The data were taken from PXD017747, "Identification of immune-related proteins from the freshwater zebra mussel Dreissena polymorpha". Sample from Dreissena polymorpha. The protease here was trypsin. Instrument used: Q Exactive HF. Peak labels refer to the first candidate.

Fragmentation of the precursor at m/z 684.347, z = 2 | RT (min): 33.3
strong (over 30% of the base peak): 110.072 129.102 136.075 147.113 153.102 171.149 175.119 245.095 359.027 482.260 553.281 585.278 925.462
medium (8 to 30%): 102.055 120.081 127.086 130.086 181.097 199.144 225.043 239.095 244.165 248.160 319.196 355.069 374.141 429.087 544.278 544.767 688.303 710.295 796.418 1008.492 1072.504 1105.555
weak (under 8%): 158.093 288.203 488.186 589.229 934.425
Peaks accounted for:
- 102.055: immonium E
- 129.102: y1-H2O
- 130.086: y1-NH3
- 136.075: immonium Y
- 147.113: y1
- 171.149: a2
- 199.144: b2
- 248.160: y2
- 319.196: y3
- 482.260: y4
- 553.281: y10-CH4SO²⁺
- 585.278: y10²⁺
- 589.229: int(PM[Oxidation]ENT)
- 796.418: y7
- 925.462: y8
- 1008.492: y9-CH4SO
- 1072.504: y9
- 1105.555: y10-CH4SO
Candidates, best first:
#1 VVPM[Oxidation]ENTVYATK (99%)
Modifications: oxidation on M4
Chemical formula: C60H98N14O20S
Calculated mass: 1366.6803 Da
Bond coverage: 8 of 11
From protein: Integrin alpha third immunoglobulin-like domain-containing protein (DPMN_191444, A0A9D3Y2B4)
Position in protein: 340-351